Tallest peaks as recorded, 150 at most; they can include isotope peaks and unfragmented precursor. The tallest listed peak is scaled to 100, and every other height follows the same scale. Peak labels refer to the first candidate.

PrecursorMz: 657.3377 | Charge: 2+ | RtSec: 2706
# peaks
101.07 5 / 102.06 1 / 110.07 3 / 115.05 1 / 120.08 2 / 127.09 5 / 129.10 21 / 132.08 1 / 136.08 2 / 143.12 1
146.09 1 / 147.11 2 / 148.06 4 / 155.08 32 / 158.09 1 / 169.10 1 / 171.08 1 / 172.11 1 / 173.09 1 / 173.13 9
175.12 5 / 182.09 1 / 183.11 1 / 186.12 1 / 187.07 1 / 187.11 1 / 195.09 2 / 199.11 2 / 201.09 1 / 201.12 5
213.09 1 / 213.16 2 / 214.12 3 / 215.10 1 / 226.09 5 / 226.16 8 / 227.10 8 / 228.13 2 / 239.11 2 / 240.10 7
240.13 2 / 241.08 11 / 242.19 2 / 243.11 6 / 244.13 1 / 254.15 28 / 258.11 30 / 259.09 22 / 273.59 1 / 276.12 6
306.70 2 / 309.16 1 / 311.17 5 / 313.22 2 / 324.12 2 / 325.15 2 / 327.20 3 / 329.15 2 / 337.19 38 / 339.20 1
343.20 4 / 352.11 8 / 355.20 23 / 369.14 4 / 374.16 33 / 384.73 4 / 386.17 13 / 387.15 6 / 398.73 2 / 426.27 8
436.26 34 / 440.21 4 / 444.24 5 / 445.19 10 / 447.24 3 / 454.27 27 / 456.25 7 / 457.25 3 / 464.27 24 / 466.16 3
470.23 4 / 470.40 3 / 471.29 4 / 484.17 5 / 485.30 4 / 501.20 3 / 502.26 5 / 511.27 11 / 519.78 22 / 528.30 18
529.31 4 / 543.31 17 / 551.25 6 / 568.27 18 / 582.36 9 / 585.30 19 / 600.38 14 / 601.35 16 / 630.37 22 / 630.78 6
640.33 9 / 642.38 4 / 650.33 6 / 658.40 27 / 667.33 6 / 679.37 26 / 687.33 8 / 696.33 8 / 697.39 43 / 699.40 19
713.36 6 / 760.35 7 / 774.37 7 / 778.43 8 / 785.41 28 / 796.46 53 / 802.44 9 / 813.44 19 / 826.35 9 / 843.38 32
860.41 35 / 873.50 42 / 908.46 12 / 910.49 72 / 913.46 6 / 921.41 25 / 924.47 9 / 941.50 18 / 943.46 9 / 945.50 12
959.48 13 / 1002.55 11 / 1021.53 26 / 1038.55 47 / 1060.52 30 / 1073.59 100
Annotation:
  148.06 y1 +E
  276.12 y2 +Q
  860.41 y7
  959.48 y8 +V
  1060.52 y9 +T
  155.08 b2 +PG
  254.15 b3 +V
  355.20 b4 +T
  454.27 b5 +V
  582.36 b6 +K
  697.39 b7 +D
  796.46 b8 +V
  398.73 b8^2
  910.49 b9 +N
  1038.55 b10 +Q
  519.78 b10^2
  258.11 y2-18
  259.09 y2-17
  386.17 y3-18
  387.15 y3-17
  501.20 y4-17
  843.38 y7-17
  337.19 b4-18
  436.26 b5-18
  679.37 b7-18
  447.24 b9-17^2
  1021.53 b10-17
  511.27 b10-17^2
  127.09 a2
  226.16 a3
  327.20 a4
  426.27 a5
  173.13 internal VT-28
  183.11 internal VT-18
  186.12 internal VN-28
  187.11 internal DV-28
  201.12 internal VT
  214.12 internal VN
  215.10 internal DV
  243.11 internal NQ
  244.13 internal KD
  329.15 internal DVN
  343.20 internal VKD
  444.24 internal TVKD
  470.23 internal VNQQ
  101.07 imm. Q
  102.06 imm. E
Rank 1: PGVTVKDVNQQE (secure)
Calculated monoisotopic mass: 1312.6623 Da; Precursor mass error: -1.1 ppm; Observed mass: 1312.661 Da

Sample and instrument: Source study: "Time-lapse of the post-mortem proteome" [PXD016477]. Sample from Mus musculus. Recorded for this sample: strain: CBB6F1; material: mandible (dentary); genotype: wild type; treatment: post-mortem at 21 °C; time: 24 h post-mortem. Proteins were proteolysed with trypsin. MS used: Q Exactive.